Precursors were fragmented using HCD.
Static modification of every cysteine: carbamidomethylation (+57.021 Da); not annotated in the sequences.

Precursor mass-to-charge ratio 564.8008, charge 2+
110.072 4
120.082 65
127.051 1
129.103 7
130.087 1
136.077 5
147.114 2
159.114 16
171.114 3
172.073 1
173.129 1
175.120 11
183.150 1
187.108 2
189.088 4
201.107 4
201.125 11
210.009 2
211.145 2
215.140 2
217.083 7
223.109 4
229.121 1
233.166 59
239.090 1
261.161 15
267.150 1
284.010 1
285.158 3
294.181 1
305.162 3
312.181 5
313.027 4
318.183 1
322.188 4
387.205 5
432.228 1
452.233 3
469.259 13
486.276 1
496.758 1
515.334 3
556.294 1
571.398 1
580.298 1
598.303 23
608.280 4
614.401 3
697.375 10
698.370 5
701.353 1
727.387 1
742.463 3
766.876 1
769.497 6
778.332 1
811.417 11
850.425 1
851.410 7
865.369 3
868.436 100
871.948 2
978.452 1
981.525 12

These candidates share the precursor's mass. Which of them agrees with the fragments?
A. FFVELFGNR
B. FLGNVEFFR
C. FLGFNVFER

B.

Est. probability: 0.99
Assignments:
imm. F 120.08
LG internal 171.11
GN internal 172.07
y1 175.12
VE-CO internal 201.13
VE internal 229.12
a2 233.17
b2 261.16
LGN internal 285.16
y2-NH3 305.16
b3 318.18
y2 322.19
b4 432.23
y3-NH3 452.23
y3 469.26
y4-H2O 580.30
y4 598.30
y5 697.38
y6 811.42
y7-H2O 850.43
y7-NH3 851.41
y7 868.44
y8 981.53